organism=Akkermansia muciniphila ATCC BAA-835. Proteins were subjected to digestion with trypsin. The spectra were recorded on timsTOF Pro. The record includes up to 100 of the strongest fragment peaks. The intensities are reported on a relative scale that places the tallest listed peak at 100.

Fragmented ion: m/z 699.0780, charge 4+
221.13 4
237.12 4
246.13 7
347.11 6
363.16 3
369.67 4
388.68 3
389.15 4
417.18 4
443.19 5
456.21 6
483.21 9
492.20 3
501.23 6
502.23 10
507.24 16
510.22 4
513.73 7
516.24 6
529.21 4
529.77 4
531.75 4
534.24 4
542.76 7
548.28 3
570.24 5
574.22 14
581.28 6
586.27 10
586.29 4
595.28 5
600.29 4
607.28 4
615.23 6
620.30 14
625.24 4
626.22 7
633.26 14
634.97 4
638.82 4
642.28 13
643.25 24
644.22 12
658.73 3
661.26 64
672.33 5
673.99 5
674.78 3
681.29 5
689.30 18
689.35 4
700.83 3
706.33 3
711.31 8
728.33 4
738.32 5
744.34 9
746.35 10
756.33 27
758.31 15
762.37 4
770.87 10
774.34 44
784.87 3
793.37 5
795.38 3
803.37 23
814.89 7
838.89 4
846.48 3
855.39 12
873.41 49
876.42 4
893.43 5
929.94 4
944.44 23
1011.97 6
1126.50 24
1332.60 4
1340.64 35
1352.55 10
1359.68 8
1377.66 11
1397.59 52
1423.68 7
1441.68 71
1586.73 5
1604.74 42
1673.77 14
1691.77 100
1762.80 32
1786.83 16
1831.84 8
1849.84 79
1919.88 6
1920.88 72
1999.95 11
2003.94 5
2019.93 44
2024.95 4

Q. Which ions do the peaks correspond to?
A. 607.28 y_5 | 744.34 y_6 +H | 1126.50 y_10 | 620.30 y_11^2 +L | 1340.64 y_12 +T | 1441.68 y_13 +T | 1604.74 y_14 +Y | 1691.77 y_15 +S | 1762.80 y_16 +A | 1849.84 y_17 +S | 1920.88 y_18 +A | 2019.93 y_19 +V | 673.99 y_19^3 | 389.15 b_3 +LC(+57.02)D | 574.22 b_5 +AN | 661.26 b_6 +S | 774.34 b_7 +I | 873.41 b_8 +V | 944.44 b_9 +A | 1423.68 y_13-18 | 1586.73 y_14-18 | 1673.77 y_15-18 | 1831.84 y_17-18 | 643.25 b_6-18 | 644.22 b_6-17 | 756.33 b_7-18 | 633.26 a_6 | 746.35 a_7

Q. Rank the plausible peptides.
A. LC(+57.02)DANSIVASASYTTLTSGHHLM(+15.99)GDR (99%)

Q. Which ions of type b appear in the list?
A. b3, b5, b6, b7, b8 and b9.

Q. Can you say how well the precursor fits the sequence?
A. The m/z calculates to 699.0787, so the error is -1.0 ppm.

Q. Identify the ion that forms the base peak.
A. The m/z 1691.77 peak is y_15, meaning the last 15 residues (SYTTLTSGHHLMGDR), charge 1+.